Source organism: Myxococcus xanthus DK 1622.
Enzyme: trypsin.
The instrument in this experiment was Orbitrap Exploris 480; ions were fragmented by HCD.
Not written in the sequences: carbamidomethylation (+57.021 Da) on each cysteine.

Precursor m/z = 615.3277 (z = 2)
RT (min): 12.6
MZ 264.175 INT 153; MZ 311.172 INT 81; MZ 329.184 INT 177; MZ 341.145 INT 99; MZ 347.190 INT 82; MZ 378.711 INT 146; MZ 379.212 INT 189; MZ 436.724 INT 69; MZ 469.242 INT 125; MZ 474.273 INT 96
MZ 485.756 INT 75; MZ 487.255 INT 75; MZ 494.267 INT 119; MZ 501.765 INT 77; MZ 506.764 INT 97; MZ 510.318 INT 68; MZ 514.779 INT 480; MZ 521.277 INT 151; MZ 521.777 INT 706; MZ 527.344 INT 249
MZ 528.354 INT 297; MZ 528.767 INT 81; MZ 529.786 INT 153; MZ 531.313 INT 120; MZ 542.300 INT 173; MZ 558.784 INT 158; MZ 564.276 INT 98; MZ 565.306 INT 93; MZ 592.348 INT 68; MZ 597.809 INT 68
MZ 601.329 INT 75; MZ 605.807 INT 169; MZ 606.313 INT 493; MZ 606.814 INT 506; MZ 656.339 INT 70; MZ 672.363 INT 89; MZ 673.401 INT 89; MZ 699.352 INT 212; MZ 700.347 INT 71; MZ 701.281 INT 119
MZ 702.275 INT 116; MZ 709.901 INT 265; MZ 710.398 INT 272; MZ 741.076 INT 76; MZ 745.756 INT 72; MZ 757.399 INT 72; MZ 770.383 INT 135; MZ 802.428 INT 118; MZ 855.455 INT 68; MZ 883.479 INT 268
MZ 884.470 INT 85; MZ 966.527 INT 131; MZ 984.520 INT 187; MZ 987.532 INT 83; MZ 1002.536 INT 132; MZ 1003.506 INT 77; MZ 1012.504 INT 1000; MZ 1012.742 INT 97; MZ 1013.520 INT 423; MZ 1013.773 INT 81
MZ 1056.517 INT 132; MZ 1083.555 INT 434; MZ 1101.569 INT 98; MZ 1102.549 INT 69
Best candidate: LNAERDALEAK
Confidence: confident
Modified residues: none | Elemental formula: C51H88N16O19 | Theoretical neutral mass: 1228.6412 Da | Mass error: -0.3 ppm | Backbone bonds with an ion: 8 of 10 | From protein: Adventurous-gliding motility protein Z (aglZ, Q1D823) | Residues the ladder does not order: A3-E4, R5-D6
Peak annotations: y3 347.190, y5 531.313, y7 802.428, y9 1002.536, y9^2+ 501.765, y10^2+ 558.784, b6 699.352, b7 770.383, b8 883.479, b9 1012.504, b9^2+ 506.764, b10 1083.555, y3-H2O 329.184, y9-H2O 984.520, precursor-H2O^2+ 606.313, precursor-NH3^2+ 606.814